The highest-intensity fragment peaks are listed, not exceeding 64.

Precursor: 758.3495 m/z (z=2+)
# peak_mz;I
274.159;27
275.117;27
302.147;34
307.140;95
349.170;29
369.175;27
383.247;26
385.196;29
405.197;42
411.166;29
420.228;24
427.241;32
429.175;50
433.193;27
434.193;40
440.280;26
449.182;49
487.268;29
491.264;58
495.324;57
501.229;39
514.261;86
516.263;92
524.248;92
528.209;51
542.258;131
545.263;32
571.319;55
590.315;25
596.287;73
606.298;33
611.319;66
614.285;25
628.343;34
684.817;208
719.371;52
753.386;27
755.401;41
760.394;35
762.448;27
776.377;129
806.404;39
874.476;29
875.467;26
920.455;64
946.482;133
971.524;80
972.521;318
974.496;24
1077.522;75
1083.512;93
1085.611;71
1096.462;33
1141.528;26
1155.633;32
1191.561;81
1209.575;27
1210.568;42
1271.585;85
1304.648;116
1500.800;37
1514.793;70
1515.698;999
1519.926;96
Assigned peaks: 307.14 (y(2)+ +C(cam)K), 420.23 (y(3)+ +L), 491.26 (y(4)+ +A), 606.30 (y(5)+ +D), 719.37 (y(6)+ +L), 806.40 (y(7)+ +S), 920.46 (y(8)+ +N), 1083.51 (y(9)+ +Y), 542.26 (y(9)++), 1271.59 (y(11)+ +GM), 684.82 (y(12)++ +P), 302.15 (b(3)+ +FPG), 433.19 (b(4)+ +M), 1096.46 (b(10)+), 1209.58 (b(11)+ +L), 1191.56 (b(11)-H2O+), 274.16 (a(3)+), 405.20 (a(4)+), 1515.70 (precursor+), 449.18 (PGMY internal)
Peptide call: FPGMYNSLDALC(cam)K
How sure: secure
Chemical formula: C67H102N16O20S2
Error: -3.5 ppm
Intensity explained: 47%
Organism: Caulobacter vibrioides
Another precursor seems to contribute: IVLNMGIGEAVADSK (2+, m/z 758.90): 349.17 (y(3)+), 590.32 (y(6)+), 776.38 (y(8)+), 946.48 (y(10)+), 1077.52 (y(11)+), 1304.65 (y(13)+)

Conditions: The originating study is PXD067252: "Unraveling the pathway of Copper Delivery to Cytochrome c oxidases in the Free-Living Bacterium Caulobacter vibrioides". The sample analysed here came from Caulobacter vibrioides NA1000. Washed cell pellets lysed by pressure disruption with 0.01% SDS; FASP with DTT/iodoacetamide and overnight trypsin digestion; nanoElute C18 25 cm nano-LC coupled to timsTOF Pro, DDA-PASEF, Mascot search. Conditions of this sample: strain: NA1000; material: whole cells. Proteins were cut into peptides with trypsin. The instrument was timsTOF Pro.